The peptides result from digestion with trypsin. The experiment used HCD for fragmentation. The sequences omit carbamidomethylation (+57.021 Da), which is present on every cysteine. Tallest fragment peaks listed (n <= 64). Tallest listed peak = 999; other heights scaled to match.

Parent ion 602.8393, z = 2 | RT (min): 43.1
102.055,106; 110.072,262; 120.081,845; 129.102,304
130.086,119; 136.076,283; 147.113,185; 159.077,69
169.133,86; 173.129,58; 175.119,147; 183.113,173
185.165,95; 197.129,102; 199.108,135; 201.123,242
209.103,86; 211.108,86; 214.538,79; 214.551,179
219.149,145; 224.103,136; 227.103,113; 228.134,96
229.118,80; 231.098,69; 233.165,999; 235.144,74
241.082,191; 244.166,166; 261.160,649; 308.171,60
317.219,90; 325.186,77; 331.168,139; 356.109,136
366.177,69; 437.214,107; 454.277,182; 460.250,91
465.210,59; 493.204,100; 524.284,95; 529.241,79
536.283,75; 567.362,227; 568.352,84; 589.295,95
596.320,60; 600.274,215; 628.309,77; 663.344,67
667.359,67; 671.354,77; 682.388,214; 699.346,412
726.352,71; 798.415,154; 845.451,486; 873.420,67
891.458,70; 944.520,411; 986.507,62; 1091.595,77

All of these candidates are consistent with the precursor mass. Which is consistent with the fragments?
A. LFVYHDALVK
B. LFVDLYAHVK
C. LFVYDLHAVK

Choice C (LFVYDLHAVK).

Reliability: very strong
Fragment assignments: 110.072 -> Imm-H | 120.081 -> Imm-F | 129.102 -> y1-H2O | 130.086 -> y1-NH3 | 136.076 -> Imm-Y | 147.113 -> y1 | 201.123 -> int DL-CO | 209.103 -> int HA | 229.118 -> int DL | 233.165 -> a2 | 261.160 -> b2 | 308.171 -> int HAV | 317.219 -> y3 | 366.177 -> int DLH | 437.214 -> int DLHA | 454.277 -> y4 | 529.241 -> int YDLH | 567.362 -> y5 | 682.388 -> y6 | 845.451 -> y7 | 944.520 -> y8 | 1091.595 -> y9